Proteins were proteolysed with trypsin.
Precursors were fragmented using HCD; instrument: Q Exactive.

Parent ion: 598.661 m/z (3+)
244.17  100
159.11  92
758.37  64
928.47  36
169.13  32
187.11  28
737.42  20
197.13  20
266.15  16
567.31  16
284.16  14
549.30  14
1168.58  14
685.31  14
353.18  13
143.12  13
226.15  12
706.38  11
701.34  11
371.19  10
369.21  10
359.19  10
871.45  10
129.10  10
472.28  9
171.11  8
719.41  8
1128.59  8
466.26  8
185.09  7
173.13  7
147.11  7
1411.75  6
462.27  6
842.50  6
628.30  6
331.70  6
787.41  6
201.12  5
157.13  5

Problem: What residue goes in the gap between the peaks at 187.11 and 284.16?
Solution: The peaks are 97.05 apart, matching proline (P) with residue mass 97.05.

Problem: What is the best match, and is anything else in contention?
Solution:
- SVPVPSVSLGLGNDLDPK, very high, 99%

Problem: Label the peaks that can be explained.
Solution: 147.11 (y1), 244.17 (y2), 359.19 (y3), 472.28 (y4), 701.34 (y6), 758.37 (y7), 871.45 (y8), 928.47 (y9), 1128.59 (y11), 1411.75 (y14), 706.38 (y14^2), 187.11 (b2), 284.16 (b3), 567.31 (b6), 129.10 (y1-H2O), 226.15 (y2-H2O), 266.15 (b3-H2O), 462.27 (b5-H2O), 549.30 (b6-H2O), 159.11 (a2), 143.12 (internal LG-CO), 169.13 (internal VP-CO), 171.11 (internal LG), 173.13 (internal SL-CO), 185.09 (internal PS), 197.13 (internal VP), 201.12 (internal SL), 371.19 (internal PSVS)

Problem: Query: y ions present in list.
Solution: y1, y2, y3, y4, y6, y7, y8, y9, y11 and y14.